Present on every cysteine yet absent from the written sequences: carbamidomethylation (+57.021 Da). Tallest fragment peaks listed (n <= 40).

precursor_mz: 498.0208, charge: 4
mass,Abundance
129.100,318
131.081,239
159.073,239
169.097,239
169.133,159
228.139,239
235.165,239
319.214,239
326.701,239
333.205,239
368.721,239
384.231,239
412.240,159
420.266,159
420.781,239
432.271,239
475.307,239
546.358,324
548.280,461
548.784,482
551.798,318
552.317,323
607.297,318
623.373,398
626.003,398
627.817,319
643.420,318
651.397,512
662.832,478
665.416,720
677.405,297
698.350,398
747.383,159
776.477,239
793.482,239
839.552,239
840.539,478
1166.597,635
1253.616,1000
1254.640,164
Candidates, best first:
* LNRLPAASAGDM[+15.9949]VMATVKK: confident, 98%
Mods: oxidation on M12
Molecular formula: C84H149N25O26S2
Calculated mass: 1988.0547 Da
Mass error: -0.3 ppm
Share of listed intensity explained: 52%
Backbone bonds with an ion: 10 of 18
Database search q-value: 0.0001
Measured neutral mass: 1988.054 Da
Annotated peaks:
y5: 546.358
y6: 677.405
y7: 776.477
y10(2+): 548.280
y11: 1166.597
y12: 1253.616
y13(2+): 662.832
y14(2+): 698.350
y18(3+): 626.003
b3: 384.231
b6: 665.416
b6(2+): 333.205
b7(2+): 368.721
b8(2+): 412.240
b12(2+): 607.297
internal-PA: 169.097
y10(2+)+i: 548.784

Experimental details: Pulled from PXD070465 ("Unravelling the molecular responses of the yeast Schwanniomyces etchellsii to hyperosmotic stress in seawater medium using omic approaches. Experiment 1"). The sample: organism: Schwanniomyces etchellsii; strain: CECT 11406; material: yeast cells. The peptides come from proteins digested with trypsin. Run on TripleTOF 6600+.